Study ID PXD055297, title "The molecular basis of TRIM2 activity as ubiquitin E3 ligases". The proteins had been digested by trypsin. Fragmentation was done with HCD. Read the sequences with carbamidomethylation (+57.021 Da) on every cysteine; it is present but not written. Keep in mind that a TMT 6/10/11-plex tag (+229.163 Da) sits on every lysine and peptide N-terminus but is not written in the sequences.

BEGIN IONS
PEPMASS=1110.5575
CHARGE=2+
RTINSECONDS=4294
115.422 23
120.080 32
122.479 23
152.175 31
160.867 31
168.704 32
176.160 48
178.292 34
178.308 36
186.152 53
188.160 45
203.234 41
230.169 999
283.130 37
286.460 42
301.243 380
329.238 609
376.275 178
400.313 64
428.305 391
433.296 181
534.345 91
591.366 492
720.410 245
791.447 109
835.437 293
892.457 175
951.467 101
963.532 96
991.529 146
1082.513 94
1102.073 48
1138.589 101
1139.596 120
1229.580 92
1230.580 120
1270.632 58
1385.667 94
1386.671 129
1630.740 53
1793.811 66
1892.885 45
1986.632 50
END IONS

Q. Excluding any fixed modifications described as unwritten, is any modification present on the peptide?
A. Affirmative: deamidation on N5.

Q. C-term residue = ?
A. Lysine [K].

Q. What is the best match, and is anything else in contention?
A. VVYEN[Deamidated]GVFMCAEGTGK (prob. 98%)

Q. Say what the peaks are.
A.
y1+ 376.275
y2+ 433.296
y3+ 534.345
y6+ 791.447
y7+ 951.467
y8+ 1082.513
y9+ 1229.580
y11+ 1385.667
b1+ 329.238
b2+ 428.305
b3+ 591.366
b4+ 720.410
b5+ 835.437
b6+ 892.457
b7+ 991.529
b8+ 1138.589
a1+ 301.243
a2+ 400.313
a7+ 963.532
imm. F 120.080
cleaved tag 230.169
b8+ iso1 1139.596
y9+ iso1 1230.580
y11+ iso1 1386.671